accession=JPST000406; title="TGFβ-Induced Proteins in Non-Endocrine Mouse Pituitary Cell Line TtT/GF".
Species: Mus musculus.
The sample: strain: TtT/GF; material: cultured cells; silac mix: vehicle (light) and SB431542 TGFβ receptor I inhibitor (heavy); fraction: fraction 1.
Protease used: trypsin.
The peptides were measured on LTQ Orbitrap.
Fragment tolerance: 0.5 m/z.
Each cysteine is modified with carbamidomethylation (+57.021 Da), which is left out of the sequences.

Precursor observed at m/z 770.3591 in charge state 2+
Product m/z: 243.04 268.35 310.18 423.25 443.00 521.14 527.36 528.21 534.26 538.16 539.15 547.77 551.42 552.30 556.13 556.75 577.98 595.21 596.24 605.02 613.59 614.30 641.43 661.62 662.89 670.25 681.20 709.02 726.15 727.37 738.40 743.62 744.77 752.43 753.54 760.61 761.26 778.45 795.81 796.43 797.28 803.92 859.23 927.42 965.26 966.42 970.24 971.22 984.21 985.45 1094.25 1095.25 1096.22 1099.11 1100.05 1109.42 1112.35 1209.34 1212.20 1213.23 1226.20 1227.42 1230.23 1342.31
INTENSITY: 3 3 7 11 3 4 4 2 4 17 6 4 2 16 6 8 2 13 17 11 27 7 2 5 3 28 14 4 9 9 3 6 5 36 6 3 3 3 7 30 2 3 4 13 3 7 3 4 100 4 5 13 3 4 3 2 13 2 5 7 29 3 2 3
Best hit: EAINQGMDEELER[Label:13C(6)]
Confidence: 99%
Mods: a heavy SILAC label on R13; Chemical formula: C55[13C]6H100N18O26S; Precursor error: +3.8 ppm; Explained intensity: 62%; Bond coverage: 9 of 12; Source protein: Pyruvate dehydrogenase E1 component subunit beta, mitochondrial (Pdhb, Q9D051); Protein positions: 37-49; Observed mass: 1538.704 Da; Order not fixed by the main ion series: E1-A2, I3-N4, E12-R13
Annotated peaks:
ion	m/z
y2	310.18
y3	423.25
y4-18	534.26
b5-18	538.16
y4	552.30
b5	556.13
y9^2+	556.75
b6-18	595.21
b6-17	596.24
y10-18^2+	605.02
y10^2+ or b6	613.59
y11^2+	670.25
y5	681.20
b7-18	726.15
y6-18	778.45
y6	796.43
y6 iso1	797.28
b8	859.23
y7	927.42
y8-18	966.42
b9-18	970.24
b9-17	971.22
y8	984.21
y9	1112.35